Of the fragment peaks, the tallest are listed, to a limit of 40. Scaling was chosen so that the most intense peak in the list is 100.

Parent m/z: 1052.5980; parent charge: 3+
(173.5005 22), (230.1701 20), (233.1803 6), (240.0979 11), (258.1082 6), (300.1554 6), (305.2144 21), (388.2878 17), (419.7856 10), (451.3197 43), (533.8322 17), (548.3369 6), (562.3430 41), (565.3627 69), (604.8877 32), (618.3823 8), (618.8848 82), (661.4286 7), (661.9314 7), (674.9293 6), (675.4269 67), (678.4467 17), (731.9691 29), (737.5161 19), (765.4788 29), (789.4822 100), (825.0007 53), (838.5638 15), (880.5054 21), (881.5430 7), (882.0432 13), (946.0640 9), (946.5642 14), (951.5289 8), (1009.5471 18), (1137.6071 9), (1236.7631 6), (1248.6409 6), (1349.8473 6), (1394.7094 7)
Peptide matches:
1. [TMTpro]-K[TMTpro]TPMGIILDALEQQEDSINK[TMTpro] (confident)
Formula: C120[13C]21H238N28[15N]6O43S
Theoretical neutral mass: 3154.7729 Da
Error: -0.2 ppm
Backbone bonds with an ion: 18 of 19
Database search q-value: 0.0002
From protein: PRA1 family protein 3 (Arl6ip5, Q9ES40)
Organism: Rattus norvegicus
Matched peaks:
(173.5005 22) "none", (230.1701 20) "none", (233.1803 6) "none", (240.0979 11) "int. EQ-H2O", (258.1082 6) "int. EQ", (300.1554 6) "int. LDA", (305.2144 21) "whole tag", (388.2878 17) "none", (419.7856 10) "b2²⁺", (451.3197 43) "y1", (533.8322 17) "b4²⁺", (548.3369 6) "y2-NH3", (562.3430 41) "b5²⁺", (565.3627 69) "y2", (604.8877 32) "none", (618.3823 8) "none", (618.8848 82) "b6²⁺", (661.4286 7) "none", (661.9314 7) "none", (674.9293 6) "none", (675.4269 67) "b7²⁺", (678.4467 17) "y3", (731.9691 29) "b8²⁺", (737.5161 19) "b1", (765.4788 29) "y4", (789.4822 100) "b9²⁺", (825.0007 53) "b10²⁺", (838.5638 15) "b2", (880.5054 21) "y5", (881.5430 7) "b11²⁺", (882.0432 13) "b11²⁺ 13C", (946.0640 9) "b12²⁺", (946.5642 14) "b12²⁺ 13C", (951.5289 8) "none", (1009.5471 18) "y6", (1137.6071 9) "y7", (1236.7631 6) "b6", (1248.6409 6) "y8-NH3", (1349.8473 6) "b7", (1394.7094 7) "y9"

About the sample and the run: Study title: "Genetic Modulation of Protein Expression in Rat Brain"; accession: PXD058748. Sample origin: Rattus norvegicus. The proteins were cleaved with trypsin. MS instrument: Orbitrap Fusion | fragmentation: HCD.